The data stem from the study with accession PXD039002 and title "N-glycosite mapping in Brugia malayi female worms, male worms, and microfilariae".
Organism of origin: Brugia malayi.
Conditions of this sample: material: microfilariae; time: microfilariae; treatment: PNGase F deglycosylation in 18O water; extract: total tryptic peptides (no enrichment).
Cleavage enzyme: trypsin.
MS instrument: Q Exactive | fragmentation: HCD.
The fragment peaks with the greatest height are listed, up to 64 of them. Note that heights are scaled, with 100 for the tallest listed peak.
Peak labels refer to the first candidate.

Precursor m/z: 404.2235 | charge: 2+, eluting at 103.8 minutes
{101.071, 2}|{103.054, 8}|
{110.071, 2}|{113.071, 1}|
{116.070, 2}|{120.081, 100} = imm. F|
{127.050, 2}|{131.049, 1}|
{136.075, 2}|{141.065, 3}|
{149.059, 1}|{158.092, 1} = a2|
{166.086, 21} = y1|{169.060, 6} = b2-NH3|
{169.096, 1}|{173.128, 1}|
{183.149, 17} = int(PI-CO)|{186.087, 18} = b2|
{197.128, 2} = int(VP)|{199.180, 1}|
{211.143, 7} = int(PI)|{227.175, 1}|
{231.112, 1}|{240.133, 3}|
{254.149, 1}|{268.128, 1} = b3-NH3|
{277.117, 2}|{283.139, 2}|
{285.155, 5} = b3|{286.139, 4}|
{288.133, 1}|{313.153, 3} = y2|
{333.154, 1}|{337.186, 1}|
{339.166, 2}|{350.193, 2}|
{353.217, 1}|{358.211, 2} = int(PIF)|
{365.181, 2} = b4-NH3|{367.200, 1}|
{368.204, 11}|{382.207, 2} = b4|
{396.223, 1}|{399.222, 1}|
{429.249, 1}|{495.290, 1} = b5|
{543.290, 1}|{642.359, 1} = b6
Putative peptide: ANVPIFF
Confidence: high
Modified residues: none | Monoisotopic mass: 806.4327 Da | Bonds covered: 5 of 6 | Protein: Adenylate kinase isoenzyme 1 (Bm14014, A0A0H5S4P3) | Residues the ladder does not order: A1-N2